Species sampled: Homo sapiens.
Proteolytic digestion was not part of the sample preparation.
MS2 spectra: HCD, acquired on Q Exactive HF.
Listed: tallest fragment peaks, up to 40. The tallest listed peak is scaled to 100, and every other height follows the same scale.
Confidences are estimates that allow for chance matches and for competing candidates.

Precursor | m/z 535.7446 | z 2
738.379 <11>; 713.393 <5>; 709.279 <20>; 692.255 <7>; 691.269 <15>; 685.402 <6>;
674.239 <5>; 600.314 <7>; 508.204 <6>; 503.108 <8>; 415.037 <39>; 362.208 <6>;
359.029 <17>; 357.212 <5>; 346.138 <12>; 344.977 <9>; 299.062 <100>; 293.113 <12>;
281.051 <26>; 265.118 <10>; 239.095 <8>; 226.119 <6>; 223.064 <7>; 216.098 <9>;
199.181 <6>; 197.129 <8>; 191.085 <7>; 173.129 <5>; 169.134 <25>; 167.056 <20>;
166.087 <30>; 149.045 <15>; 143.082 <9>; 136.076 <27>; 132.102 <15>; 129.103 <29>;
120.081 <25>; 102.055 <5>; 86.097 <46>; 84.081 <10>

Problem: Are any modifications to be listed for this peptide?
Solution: No, none.

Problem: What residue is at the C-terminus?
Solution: That is phenylalanine (F).

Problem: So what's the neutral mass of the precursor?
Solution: The neutral mass is 1069.475 Da, from (m/z − 1.00728) × 2.

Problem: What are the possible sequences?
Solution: YESQSNPVF
Estimated probability: 0.99

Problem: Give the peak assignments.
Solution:
y1	166.087
imm(Y)	136.076
imm(F)	120.081
b6	709.279
b6-H2O	691.269
b2	293.113
a2	265.118
b6-NH3	692.255
b4	508.204
y3	362.208
imm(E)	102.055

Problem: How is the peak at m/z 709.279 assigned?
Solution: For m/z 709.279, the assignment is b6: the first 6 residues (YESQSN), charge 1+.

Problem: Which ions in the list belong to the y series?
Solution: y1 and y3.